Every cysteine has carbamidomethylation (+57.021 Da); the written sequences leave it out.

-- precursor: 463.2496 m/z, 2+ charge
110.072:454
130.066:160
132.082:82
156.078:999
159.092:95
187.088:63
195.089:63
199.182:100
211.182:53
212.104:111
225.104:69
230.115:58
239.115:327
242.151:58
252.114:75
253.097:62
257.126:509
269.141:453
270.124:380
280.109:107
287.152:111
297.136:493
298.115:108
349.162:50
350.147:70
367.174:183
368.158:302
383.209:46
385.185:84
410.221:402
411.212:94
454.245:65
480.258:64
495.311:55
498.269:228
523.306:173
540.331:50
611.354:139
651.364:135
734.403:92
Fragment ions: 156.078: y1+ +H, 257.126: y2+ +T, 385.185: y3+ +Q, 498.269: y4+ +L, 611.354: y5+ +L, 239.115: y2-H2O+, 367.174: y3-H2O+, 368.158: y3-NH3+, 480.258: y4-H2O+, 297.136: b2-H2O+, 410.221: b3-H2O+, 523.306: b4-H2O+, 651.364: b5-H2O+, 287.152: a2+, 454.245: prec-H2O++, 212.104: int QT-H2O, 230.115: int QT, 242.151: int LQ, 110.072: imm(H), 159.092: imm(W)
Peptide: QWLLQTH
Confidence: confident
Mods: none
Elemental formula: C43H64N12O11
Calculated monoisotopic mass: 924.4818 Da
Precursor error: +3.1 ppm
Intensity explained: 69%
Bond coverage: 5 of 6
Source protein: Fermitin family homolog 3 (FERMT3, Q86UX7)
Location: 71-77
Protein's organism: Homo sapiens
Observed mass: 924.485 Da

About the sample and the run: This one is from Homo sapiens. Note that fragmentation was by HCD.